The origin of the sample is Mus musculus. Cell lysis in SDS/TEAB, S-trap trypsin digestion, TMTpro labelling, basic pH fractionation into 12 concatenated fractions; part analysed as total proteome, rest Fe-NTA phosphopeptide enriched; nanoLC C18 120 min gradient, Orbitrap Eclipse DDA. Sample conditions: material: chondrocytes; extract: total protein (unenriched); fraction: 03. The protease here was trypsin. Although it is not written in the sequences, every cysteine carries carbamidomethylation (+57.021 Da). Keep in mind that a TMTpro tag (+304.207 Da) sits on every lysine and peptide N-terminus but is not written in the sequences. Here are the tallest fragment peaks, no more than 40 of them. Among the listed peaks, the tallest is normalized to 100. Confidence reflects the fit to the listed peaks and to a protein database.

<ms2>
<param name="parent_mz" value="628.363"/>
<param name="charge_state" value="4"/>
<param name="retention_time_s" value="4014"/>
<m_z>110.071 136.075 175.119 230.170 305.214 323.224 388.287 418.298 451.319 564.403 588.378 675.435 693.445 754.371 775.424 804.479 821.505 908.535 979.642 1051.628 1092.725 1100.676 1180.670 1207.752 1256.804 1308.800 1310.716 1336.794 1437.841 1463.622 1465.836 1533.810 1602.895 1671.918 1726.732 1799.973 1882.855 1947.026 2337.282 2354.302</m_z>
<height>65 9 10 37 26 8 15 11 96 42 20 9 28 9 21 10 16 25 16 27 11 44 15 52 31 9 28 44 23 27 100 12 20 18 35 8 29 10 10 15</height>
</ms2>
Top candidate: LKELDEEHSQELK 99%
Elemental formula: C92[13C]21H187N21[15N]6O35
Theoretical neutral mass: 2509.4210 Da
Explained intensity: 61%
Cleavages seen: 11 of 12
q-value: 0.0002
Source protein: STE20-like serine/threonine-protein kinase (Slk, O54988)
Taxon: Mus musculus
Residues the ladder does not order: K2-E3
Ions assigned: 1465.836 (b7), 451.319 (y1), 110.071 (immonium H), 1207.752 (b5), 1336.794 (b6), 564.403 (y2), 693.445 (y3), 305.214 (intact tag), 908.535 (y5), 1437.841 (a7), 1602.895 (b8), 1671.918 (b9-H2O), 821.505 (y4), 979.642 (b3), 418.298 (b1), 1092.725 (b4), 1947.026 (b11), 804.479 (y4-NH3), 675.435 (y3-H2O), 1308.800 (a6), 1799.973 (b10-H2O)